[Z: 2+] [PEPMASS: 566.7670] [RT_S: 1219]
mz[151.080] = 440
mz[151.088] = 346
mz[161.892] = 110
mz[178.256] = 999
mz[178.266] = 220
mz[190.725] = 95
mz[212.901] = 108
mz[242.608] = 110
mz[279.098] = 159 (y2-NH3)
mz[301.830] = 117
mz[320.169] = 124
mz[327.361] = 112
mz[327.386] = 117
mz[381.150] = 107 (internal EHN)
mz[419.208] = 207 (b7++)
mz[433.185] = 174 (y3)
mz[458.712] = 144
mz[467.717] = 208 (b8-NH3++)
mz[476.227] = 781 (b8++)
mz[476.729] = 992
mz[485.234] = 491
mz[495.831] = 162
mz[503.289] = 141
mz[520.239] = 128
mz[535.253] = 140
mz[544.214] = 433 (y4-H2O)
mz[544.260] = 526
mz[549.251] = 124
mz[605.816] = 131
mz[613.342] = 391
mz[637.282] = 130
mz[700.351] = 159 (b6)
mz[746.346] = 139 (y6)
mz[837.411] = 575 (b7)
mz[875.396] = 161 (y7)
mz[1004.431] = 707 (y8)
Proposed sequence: KEEAIEHNY [confident]
PTMs: none; Formula: C49H73N13O18; Error: -0.2 ppm; Matched intensity: 37%; Bonds covered: 6 of 8; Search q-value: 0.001; Protein: Ubiquitin carboxyl-terminal hydrolase 7 (USP7, Q93009); Location: 490-498

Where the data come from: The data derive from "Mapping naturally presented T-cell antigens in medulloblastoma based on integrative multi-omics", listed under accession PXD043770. Sample origin: Homo sapiens. Sample conditions: material: brain tumor tissue; clinical group: medulloblastoma; extract: HLA class I immunoprecipitation (W6/32). There was no protease digestion in this experiment. Acquisition: CID on Orbitrap Fusion Lumos.